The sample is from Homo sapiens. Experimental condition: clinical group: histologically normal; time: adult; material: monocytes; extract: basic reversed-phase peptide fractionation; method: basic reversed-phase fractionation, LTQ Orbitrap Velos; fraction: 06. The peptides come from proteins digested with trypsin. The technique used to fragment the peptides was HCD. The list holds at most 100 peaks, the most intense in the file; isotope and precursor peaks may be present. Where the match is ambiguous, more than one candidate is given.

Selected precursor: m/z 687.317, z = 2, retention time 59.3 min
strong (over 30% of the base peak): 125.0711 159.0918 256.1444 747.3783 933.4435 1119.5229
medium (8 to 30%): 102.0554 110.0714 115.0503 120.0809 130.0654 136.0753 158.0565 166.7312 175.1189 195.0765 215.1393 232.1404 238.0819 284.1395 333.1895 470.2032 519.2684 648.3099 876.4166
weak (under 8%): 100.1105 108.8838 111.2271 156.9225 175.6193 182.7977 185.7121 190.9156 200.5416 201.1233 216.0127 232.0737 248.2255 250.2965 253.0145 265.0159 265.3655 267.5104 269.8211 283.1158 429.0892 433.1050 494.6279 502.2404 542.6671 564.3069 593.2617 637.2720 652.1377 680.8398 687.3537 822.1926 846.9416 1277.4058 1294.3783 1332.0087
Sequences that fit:
1. (+43.01)-NPWGEVEWTGR (99%)
Formula: C61H84N18O19; Cleavages seen: 10 of 10; Measured neutral mass: 1372.619 Da
Peak annotations: [(175.1189, "y(1)"), (232.1404, "y(2)"), (333.1895, "y(3)"), (519.2684, "y(4)"), (648.3099, "y(5)"), (747.3783, "y(6)"), (876.4166, "y(7)"), (933.4435, "y(8)"), (1119.5229, "y(9)"), (158.0565, "b(1)"), (502.2404, "y(4)-NH3"), (238.0819, "b(2)-NH3"), (256.1444, "internal PW-CO"), (284.1395, "internal PW"), (470.2032, "internal PWGE"), (102.0554, "imm(E)"), (159.0918, "imm(W)")]